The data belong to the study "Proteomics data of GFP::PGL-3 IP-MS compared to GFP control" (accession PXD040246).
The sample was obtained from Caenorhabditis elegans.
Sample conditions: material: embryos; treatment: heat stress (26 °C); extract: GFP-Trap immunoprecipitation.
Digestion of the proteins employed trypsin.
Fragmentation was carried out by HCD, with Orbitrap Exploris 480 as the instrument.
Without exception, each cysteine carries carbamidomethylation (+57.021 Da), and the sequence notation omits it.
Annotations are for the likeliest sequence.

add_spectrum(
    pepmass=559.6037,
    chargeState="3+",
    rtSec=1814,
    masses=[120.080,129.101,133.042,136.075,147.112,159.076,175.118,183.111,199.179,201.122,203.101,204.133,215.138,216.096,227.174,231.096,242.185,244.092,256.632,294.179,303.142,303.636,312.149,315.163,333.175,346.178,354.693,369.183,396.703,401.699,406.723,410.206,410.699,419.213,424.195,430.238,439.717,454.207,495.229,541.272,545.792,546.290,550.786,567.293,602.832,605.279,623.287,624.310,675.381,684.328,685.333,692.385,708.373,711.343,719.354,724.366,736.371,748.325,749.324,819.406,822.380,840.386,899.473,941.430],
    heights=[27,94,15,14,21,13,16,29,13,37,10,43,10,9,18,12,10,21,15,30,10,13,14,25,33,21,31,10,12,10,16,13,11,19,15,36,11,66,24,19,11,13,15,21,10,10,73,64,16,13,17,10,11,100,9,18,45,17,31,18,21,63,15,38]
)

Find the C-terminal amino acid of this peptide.
Lysine [K].

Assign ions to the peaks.
Imm-F = 120.080; y1-18 = 129.101; Imm-C(cam) = 133.042; y1 = 147.112; b2 = 159.076; int TE-28 = 203.101; int LT = 215.138; int TE = 231.096; y2 = 294.179; b6-18^2 = 303.142; b6-17^2 = 303.636; b6^2 = 312.149; b8-18^2 = 410.206; b8-17^2 = 410.699; b8^2 = 419.213; b4 = 424.195; y3 = 454.207; b5 = 495.229; y4 = 567.293; b6-18 = 605.279; b6 = 623.287; y5 = 624.310; a7 = 708.373; y6 = 711.343; b7 = 736.371; b8-18 = 819.406; y7-18 = 822.380; y7 = 840.386; y8 = 941.430

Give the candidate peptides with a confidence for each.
{"TGQHAQLTESGICFK": "90%"}

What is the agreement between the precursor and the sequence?
theoretical_mz=559.6069; error=-5.7 ppm.